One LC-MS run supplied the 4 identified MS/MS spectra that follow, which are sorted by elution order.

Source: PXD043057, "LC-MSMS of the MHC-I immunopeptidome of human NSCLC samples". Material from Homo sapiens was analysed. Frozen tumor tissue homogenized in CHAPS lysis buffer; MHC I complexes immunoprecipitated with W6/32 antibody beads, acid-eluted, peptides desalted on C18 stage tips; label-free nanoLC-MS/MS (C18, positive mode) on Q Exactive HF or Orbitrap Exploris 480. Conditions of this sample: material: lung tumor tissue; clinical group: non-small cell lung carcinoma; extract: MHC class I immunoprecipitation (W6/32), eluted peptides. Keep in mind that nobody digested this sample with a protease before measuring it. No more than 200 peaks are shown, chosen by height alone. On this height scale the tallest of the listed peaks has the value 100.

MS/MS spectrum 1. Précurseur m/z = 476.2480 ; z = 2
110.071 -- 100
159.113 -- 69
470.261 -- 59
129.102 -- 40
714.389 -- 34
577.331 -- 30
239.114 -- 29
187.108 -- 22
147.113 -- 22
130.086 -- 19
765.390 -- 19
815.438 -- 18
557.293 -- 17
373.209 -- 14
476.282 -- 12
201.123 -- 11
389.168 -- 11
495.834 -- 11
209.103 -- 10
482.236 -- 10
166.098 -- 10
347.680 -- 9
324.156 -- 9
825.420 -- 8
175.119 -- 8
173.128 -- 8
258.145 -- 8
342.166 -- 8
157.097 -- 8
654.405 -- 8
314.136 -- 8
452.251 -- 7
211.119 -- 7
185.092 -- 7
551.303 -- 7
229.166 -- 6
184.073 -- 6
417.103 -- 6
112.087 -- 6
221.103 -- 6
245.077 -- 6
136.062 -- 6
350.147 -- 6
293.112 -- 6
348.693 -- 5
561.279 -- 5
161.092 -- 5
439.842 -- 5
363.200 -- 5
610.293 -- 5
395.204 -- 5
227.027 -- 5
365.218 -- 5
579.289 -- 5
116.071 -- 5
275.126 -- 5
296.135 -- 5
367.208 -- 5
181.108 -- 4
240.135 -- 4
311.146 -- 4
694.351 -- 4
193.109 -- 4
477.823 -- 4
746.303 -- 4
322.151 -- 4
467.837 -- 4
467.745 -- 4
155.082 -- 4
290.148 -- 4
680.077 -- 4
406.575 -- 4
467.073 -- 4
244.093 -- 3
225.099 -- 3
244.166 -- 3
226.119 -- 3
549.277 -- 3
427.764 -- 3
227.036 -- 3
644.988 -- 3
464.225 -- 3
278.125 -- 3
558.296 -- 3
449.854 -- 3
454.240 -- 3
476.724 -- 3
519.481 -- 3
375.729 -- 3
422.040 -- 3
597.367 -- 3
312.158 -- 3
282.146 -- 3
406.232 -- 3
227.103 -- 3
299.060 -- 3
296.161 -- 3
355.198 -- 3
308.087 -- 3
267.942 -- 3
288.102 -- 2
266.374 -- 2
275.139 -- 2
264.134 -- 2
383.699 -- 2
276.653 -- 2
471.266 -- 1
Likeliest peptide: SVAHSPPEK (99%)
PTMs: none
Chemical formula: C41H66N12O14
Precursor mass error: -0.7 ppm
Order not shown by the fragments: S1-V2, P7-E8
Peaks accounted for:
110.07 → immonium H
129.10 → y1-H2O
130.09 → y1-NH3
147.11 → y1
157.10 → int SP-CO
159.11 → a2
181.11 → int AH-CO
185.09 → int SP
187.11 → b2
209.10 → int AH
225.10 → int HS
227.10 → int PE
240.14 → b3-H2O
258.15 → b3
264.13 → int SPP-H2O
278.13 → int AHS-H2O
282.15 → int SPP
290.15 → b6++
296.14 → int AHS
322.15 → int HSP
324.16 → int PPE
347.68 → y6++
355.20 → y3-H2O
367.21 → a4
373.21 → y3
395.20 → b4
452.25 → y4-H2O
454.24 → a5
464.23 → b5-H2O
470.26 → y4
471.27 → y4 M+1
482.24 → b5
557.29 → y5
558.30 → y5 M+1
561.28 → b6-H2O
579.29 → b6
694.35 → y6
765.39 → y7

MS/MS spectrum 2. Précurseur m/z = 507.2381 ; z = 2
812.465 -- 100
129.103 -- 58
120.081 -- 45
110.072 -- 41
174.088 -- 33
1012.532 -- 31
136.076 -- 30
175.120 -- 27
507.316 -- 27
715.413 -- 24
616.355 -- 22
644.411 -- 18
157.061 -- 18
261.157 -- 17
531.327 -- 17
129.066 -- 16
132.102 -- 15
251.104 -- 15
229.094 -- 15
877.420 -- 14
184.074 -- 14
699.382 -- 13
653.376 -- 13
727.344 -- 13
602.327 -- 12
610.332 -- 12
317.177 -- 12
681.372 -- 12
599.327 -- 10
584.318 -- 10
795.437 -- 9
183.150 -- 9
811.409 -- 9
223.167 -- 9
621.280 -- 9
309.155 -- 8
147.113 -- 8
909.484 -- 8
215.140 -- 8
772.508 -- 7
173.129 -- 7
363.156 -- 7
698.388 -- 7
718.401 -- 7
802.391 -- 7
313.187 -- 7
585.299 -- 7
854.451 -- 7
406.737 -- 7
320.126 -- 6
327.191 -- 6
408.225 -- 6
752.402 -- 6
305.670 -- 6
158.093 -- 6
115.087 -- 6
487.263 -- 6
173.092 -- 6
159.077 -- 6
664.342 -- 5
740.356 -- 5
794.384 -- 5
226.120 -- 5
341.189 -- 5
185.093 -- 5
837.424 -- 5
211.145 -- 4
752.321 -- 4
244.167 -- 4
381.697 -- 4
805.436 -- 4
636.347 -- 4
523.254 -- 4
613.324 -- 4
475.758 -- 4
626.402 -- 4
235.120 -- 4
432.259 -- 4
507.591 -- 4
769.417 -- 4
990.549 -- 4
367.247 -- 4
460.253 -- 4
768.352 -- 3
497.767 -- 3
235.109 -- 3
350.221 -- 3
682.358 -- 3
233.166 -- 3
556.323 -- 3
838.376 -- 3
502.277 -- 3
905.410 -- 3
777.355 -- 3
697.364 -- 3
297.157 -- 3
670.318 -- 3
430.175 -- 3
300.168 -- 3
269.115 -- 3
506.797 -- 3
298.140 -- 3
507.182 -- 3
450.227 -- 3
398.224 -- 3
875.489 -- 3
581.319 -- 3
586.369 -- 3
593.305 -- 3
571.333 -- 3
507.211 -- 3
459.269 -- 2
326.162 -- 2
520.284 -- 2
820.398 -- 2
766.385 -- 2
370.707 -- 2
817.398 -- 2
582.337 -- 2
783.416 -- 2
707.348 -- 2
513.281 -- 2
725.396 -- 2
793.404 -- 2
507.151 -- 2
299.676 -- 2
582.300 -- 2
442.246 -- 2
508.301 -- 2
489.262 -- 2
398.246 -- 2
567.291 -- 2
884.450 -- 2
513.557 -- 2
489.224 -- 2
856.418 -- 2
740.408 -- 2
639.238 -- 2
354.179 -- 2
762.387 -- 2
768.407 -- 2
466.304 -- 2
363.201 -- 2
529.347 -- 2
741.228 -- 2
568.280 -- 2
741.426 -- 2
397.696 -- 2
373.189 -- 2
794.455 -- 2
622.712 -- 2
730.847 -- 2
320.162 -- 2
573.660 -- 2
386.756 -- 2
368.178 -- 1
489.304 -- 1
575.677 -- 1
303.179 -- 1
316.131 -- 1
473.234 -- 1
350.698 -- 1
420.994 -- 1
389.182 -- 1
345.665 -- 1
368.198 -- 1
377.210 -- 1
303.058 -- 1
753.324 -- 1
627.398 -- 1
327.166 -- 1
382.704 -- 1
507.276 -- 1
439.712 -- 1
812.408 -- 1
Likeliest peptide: ASQGFDFNK (90%)
PTMs: none
Chemical formula: C45H64N12O15
Precursor mass error: +0.2 ppm
Order not shown by the fragments: A1-S2
Peaks accounted for:
120.08 → immonium F
129.10 → y1-H2O
147.11 → y1
159.08 → b2
261.16 → y2
408.23 → y3
523.25 → y4
670.32 → y5
727.34 → y6
838.38 → y7-NH3
Probable second peptide in the scan: NSPLRENAL (2+, m/z 507.27): y1 132.10, y5 602.33, b6 697.36, y6 715.41, b7 811.41, y7 812.47

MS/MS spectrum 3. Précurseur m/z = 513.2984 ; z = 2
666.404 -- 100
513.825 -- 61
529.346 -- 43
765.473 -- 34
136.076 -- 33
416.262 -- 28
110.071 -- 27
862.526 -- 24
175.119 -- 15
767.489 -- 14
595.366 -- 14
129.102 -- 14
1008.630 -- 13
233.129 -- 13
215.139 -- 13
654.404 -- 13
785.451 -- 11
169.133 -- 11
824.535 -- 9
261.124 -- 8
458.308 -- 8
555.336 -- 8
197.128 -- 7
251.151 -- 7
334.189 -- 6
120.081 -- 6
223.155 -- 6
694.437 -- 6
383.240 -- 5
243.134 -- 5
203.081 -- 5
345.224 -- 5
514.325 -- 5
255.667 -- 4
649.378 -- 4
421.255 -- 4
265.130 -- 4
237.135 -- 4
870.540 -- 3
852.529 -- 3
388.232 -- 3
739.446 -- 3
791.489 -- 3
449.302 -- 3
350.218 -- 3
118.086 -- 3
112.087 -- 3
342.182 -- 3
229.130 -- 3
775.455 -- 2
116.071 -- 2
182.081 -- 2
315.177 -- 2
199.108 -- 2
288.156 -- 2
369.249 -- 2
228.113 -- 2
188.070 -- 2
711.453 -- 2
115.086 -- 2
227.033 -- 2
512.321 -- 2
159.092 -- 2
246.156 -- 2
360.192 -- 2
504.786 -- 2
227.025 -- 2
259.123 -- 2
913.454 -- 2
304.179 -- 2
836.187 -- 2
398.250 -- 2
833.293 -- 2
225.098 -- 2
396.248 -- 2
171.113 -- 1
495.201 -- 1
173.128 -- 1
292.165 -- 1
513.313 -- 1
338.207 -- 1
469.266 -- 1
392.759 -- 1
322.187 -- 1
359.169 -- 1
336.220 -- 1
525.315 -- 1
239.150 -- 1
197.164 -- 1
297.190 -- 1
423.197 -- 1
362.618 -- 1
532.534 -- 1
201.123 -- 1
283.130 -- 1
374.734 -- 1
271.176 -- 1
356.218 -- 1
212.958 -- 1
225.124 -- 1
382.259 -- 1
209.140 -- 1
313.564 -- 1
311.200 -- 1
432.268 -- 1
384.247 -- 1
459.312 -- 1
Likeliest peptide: YPVHLAVRA (99%)
PTMs: none
Chemical formula: C48H76N14O11
Precursor mass error: +0.4 ppm
Order not shown by the fragments: R8-A9
Peaks accounted for:
110.07 → immonium H
112.09 → immonium R-NH3
136.08 → immonium Y
169.13 → int PV-CO
171.11 → int AV
197.13 → int PV
209.14 → int VH-CO
223.16 → int HL-CO
229.13 → y2-NH3
233.13 → a2
237.14 → int VH
246.16 → y2
251.15 → int HL
261.12 → b2
322.19 → int HLA
334.19 → int PVH
342.18 → b3-H2O
345.22 → y3
350.22 → int VHL
360.19 → b3
383.24 → y7++
398.25 → y4-H2O
416.26 → y4
421.26 → int VHLA
504.79 → precursor-NH3++
529.35 → y5
649.38 → y6-NH3
666.40 → y6
765.47 → y7
862.53 → y8

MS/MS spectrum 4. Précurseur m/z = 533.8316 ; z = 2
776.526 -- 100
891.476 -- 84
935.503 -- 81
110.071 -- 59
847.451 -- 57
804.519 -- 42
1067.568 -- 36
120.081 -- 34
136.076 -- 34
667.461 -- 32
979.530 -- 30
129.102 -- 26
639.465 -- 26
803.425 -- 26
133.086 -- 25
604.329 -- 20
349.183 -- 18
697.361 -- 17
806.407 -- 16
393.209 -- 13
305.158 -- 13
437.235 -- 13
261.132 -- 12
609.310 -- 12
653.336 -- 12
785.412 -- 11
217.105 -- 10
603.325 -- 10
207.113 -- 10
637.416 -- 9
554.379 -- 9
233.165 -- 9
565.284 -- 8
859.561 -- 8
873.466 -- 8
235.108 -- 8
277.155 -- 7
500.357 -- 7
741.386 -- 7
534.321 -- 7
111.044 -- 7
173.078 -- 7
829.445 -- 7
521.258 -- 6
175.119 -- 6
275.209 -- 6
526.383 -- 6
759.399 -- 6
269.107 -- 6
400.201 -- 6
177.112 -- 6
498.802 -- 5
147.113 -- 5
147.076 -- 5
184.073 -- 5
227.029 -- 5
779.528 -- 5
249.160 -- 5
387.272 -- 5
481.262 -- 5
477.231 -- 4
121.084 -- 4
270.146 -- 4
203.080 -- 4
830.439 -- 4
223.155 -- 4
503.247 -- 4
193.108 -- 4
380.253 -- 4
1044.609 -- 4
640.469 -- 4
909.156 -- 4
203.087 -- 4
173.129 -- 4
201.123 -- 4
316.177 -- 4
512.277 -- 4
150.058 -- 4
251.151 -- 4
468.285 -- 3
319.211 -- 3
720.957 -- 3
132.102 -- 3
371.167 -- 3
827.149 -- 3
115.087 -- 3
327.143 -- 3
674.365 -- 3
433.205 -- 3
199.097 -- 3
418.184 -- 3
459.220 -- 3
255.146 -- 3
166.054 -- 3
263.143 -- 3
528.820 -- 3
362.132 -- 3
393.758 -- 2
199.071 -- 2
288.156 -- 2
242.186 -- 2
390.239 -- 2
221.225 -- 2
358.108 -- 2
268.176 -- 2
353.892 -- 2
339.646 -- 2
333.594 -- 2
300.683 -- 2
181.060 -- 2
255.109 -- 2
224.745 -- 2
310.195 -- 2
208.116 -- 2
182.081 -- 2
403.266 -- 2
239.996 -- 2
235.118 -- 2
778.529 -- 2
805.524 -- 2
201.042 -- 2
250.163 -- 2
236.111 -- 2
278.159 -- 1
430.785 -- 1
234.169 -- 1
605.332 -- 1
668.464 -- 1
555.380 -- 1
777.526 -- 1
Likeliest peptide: KRVGLIHML (90%)
PTMs: none
Chemical formula: C48H87N15O10S
Precursor mass error: +0.5 ppm
Order not shown by the fragments: K1-L5
Peaks accounted for:
110.07 → immonium H
132.10 → y1
263.14 → y2
268.18 → b2-NH3
393.76 → b7-H2O++
400.20 → y3
468.29 → b8++
526.38 → a5
554.38 → b5
555.38 → b5 M+1
639.47 → a6
640.47 → a6 M+1
667.46 → b6
668.46 → b6 M+1
776.53 → a7
777.53 → a7 M+1
804.52 → b7
805.52 → b7 M+1